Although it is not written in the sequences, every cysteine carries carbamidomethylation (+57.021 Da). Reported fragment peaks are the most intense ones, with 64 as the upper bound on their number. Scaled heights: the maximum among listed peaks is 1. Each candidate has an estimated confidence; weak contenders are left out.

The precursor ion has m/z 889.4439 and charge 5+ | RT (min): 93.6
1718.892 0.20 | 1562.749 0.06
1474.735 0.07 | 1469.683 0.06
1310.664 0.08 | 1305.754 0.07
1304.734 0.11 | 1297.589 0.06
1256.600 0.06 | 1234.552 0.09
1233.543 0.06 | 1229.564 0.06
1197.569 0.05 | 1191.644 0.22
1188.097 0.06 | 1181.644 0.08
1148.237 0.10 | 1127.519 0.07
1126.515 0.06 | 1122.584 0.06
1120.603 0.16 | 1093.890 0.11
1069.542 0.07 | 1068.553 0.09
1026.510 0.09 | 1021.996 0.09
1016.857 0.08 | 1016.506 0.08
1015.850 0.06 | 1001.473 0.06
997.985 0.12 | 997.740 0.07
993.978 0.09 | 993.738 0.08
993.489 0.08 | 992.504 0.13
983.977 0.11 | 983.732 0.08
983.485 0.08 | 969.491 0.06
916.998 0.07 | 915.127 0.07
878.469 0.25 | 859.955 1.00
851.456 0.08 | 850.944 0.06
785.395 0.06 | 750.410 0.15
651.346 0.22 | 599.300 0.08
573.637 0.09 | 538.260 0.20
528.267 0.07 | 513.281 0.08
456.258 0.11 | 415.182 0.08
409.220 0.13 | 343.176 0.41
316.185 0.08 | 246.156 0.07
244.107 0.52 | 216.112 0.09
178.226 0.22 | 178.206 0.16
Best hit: GWVLGPNNYYSFASQQQKPEDTTIPSTELAK[GG]QVIEYAR
Posterior probability: 0.99
Competing matches: none
Modified residues: a diglycine remnant of ubiquitin on K31
Elemental formula: C199H300N52O64
Calculated monoisotopic mass: 4442.1819 Da
Intensity explained: 64%
Bonds covered: 19 of 37
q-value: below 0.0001
From protein: 26S proteasome non-ATPase regulatory subunit 8 (PSMD8, P48556)
Location: 307-344
Taxon: Homo sapiens
Measured neutral mass: 4442.183 Da
Stretches of unproven order: G1-W2, P6-Y9, S11-F12, S14-K18, P19-I24, P25-E28, A37-R38
Peak labels: 216.112 -> a2, 244.107 -> b2, 246.156 -> y2, 316.185 -> int(TTI), 343.176 -> b3, 409.220 -> y3, 415.182 -> int(PSTE), 456.258 -> b4, 513.281 -> b5, 528.267 -> int(PSTEL), 538.260 -> y4, 573.637 -> y14^3+, 599.300 -> int(PSTELA), 651.346 -> y5, 750.410 -> y6, 850.944 -> y14-H2O^2+, 859.955 -> y14^2+, 878.469 -> y7, 1001.473 -> b9, 1015.850 -> y26^3+, 1093.890 -> y28^3+, 1120.603 -> y8, 1148.237 -> y29^3+, 1188.097 -> y20^2+, 1191.644 -> y9, 1234.552 -> b11-NH3, 1297.589 -> b23-H2O^2+, 1304.734 -> y10, 1469.683 -> b13, 1718.892 -> y14

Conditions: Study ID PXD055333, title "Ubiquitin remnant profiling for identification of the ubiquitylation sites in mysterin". The analysed material came from Homo sapiens. Sample details: strain: HEK293T; material: cells; genotype: mysterin wild type overexpression; extract: K-ε-GG ubiquitin remnant peptide enrichment. enzyme=trypsin. Fragmentation: HCD; instrument: Orbitrap Fusion Lumos.